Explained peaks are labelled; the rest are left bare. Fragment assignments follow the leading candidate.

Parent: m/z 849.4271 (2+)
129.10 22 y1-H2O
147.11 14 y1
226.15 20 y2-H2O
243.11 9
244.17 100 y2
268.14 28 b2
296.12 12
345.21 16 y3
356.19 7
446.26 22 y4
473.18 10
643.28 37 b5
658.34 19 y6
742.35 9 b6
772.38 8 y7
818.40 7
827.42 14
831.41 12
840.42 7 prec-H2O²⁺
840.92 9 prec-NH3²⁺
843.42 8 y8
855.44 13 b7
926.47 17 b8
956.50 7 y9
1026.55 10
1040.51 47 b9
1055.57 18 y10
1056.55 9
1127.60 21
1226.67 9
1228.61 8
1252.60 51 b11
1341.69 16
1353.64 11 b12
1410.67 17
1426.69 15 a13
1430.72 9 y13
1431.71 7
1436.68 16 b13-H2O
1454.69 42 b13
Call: (-17.03)-QRPYDVIANPDTTPK
Assignment confidence: 99%
Modifications: cyclisation to pyroglutamate on the N-terminus; Molecular formula: C75H116N20O25; Share of listed intensity explained: 78%; Protein: Na(+)-translocating NADH-quinone reductase subunit A (nqrA, A0ABY0U1D7); Location: 134-148; Precursor neutral mass: 1696.840 Da
Likely also present: NQLLTATAGEAIMAHR [z=2] - 243.11 (b2), 356.19 (b3), 827.42 (y7), 1228.61 (y12), 1341.69 (y13)

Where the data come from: Taxon: Maribacter sp. MAR_2009_72. Recorded for this sample: strain: MAR_2009_72 (DSM 29384); material: cells; medium: HaHa_100V with 0.3 g/L casamino acids; treatment: galactose; dose: 2 g/L; time: harvest at OD600 0.25. Protease for the digest: trypsin. Instrument = Q Exactive HF; fragmentation = HCD.